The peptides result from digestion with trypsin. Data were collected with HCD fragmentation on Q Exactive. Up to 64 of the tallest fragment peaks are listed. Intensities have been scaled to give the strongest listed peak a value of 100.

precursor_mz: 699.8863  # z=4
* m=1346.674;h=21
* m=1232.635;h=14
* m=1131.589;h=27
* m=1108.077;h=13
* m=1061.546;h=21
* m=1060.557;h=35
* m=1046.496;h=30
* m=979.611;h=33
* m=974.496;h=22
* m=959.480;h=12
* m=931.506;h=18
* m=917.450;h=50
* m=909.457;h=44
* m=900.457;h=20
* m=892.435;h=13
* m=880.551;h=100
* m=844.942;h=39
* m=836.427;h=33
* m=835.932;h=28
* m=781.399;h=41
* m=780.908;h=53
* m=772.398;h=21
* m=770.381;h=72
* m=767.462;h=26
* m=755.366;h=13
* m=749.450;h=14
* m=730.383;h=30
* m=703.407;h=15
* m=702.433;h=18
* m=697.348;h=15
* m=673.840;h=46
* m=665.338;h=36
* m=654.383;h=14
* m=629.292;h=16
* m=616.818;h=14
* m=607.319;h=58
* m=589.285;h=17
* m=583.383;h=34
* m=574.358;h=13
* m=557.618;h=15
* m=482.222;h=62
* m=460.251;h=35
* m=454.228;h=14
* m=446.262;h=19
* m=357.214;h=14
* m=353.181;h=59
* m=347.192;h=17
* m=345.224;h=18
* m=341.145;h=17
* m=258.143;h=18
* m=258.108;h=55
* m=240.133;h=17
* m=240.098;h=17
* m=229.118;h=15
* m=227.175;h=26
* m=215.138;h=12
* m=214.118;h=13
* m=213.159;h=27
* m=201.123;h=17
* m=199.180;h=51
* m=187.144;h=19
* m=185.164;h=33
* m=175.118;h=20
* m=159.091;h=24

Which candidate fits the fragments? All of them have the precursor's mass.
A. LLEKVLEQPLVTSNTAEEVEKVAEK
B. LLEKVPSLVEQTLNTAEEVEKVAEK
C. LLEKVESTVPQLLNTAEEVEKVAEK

B (LLEKVPSLVEQTLNTAEEVEKVAEK). Matches among the b and y ions: 13 for A, 20 for B and 14 for C.

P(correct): 99%
Annotation: y(3)+ at 347.192; y(4)+ at 446.262; y(5)+ at 574.358; y(6)+ at 703.407; y(8)+ at 931.506; y(9)+ at 1060.557; y(10)+ at 1131.589; y(11)+ at 1232.635; y(11)++ at 616.818; y(12)+ at 1346.674; y(12)++ at 673.840; y(13)++ at 730.383; y(14)++ at 780.908; y(15)++ at 844.942; y(16)++ at 909.457; b(2)+ at 227.175; b(5)+ at 583.383; b(7)+ at 767.462; b(8)+ at 880.551; b(9)+ at 979.611; y(2)-H2O+ at 258.143; y(12)-NH3++ at 665.338; y(14)-NH3++ at 772.398; y(15)-H2O++ at 835.932; y(15)-NH3++ at 836.427; y(16)-H2O++ at 900.457; b(7)-H2O+ at 749.450; a(2)+ at 199.180; int. LV-CO at 185.164; int. TL-CO at 187.144; int. SL at 201.123; int. LV at 213.159; int. TL at 215.138; int. VE at 229.118; int. EQ-H2O at 240.098; int. EQ at 258.108; int. EKV at 357.214